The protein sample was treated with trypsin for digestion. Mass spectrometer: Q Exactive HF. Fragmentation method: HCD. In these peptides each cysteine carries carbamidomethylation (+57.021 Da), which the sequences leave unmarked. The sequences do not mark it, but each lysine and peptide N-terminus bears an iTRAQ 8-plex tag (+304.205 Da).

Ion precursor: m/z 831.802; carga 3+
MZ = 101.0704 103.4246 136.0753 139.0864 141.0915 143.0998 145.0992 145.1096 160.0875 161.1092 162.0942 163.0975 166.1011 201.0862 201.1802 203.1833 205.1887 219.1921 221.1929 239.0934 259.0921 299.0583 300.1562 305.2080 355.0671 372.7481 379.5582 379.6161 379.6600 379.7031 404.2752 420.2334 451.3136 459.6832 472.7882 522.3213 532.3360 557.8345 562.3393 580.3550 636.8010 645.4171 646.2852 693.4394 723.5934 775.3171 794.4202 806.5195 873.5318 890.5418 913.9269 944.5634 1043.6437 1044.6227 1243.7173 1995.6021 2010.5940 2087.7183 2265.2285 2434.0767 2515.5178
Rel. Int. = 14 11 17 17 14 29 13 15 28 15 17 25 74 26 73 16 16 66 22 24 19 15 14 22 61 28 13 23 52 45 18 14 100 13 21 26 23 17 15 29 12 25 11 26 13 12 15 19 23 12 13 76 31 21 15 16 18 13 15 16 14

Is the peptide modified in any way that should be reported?
No modification to report.

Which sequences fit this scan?
#1 VQLVEAVAEADEELLEK (0.99)

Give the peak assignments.
451.3136	y1
944.5634	b6
1043.6437	b7
580.3550	y2
693.4394	y3
645.4171	b3
873.5318	b5
532.3360	b2
305.2080	intact tag
806.5195	y4
404.2752	b1
1243.7173	b9
562.3393	y2-H2O
101.0704	immonium Q

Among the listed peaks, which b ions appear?
b1, b2, b3, b5, b6, b7 and b9.

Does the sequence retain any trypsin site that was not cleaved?
No site was missed.